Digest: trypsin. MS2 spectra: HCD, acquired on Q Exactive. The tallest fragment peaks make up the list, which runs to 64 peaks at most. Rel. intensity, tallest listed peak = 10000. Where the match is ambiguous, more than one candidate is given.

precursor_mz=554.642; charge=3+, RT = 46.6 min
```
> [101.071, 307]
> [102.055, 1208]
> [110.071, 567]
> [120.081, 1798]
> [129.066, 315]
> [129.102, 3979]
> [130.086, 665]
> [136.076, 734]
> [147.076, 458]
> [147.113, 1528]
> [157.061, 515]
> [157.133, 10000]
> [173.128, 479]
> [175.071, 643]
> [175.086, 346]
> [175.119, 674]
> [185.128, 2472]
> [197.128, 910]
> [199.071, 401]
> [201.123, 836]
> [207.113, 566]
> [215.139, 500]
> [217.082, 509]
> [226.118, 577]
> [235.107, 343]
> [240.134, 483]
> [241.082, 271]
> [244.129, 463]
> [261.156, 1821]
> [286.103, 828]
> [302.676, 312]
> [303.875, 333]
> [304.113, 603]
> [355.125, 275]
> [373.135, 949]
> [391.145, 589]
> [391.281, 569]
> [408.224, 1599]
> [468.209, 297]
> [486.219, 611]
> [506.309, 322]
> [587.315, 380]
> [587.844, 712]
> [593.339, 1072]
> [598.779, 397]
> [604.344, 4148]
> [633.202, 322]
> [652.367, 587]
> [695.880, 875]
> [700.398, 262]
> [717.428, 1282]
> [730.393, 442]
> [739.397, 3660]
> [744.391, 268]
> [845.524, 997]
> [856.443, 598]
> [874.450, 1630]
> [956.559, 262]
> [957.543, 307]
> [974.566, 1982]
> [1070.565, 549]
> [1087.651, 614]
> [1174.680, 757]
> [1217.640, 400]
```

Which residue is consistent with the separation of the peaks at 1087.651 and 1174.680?
Peak-to-peak difference 87.029; matches serine (S), residue mass 87.032.

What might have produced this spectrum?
{"ALSSESIEKLPVFNK": "secure, 99%"}

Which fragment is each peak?
147.113 -> y1, 261.156 -> y2, 408.224 -> y3, 604.344 -> y5, 302.676 -> y5^2, 717.428 -> y6, 845.524 -> y7, 974.566 -> y8, 1087.651 -> y9, 1174.680 -> y10, 587.844 -> y10^2, 652.367 -> y11^2, 695.880 -> y12^2, 739.397 -> y13^2, 185.128 -> b2, 129.102 -> y1-18, 130.086 -> y1-17, 244.129 -> y2-17, 587.315 -> y5-17, 700.398 -> y6-17, 956.559 -> y8-18, 957.543 -> y8-17, 730.393 -> y13-18^2, 157.133 -> a2, 147.076 -> internal SS-28, 157.061 -> internal SS-18, 173.128 -> internal LS-28, 175.071 -> internal SS, 197.128 -> internal PV, 199.071 -> internal SE-18, 201.123 -> internal LS, 217.082 -> internal SE, 286.103 -> internal SSE-18, 304.113 -> internal SSE, 391.145 -> internal SSES, 102.055 -> imm(E), 120.081 -> imm(F)

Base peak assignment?
At m/z 157.133: a2, corresponding to the first 2 residues (AL), charge 1+, minus CO.

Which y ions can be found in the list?
y1, y2, y3, y5, y6, y7, y8, y9, y10, y11, y12 and y13.

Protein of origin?
[Pyruvate dehydrogenase (acetyl-transferring)] kinase isozyme 4, mitochondrial (PDK4, Q16654), residues 366 to 380.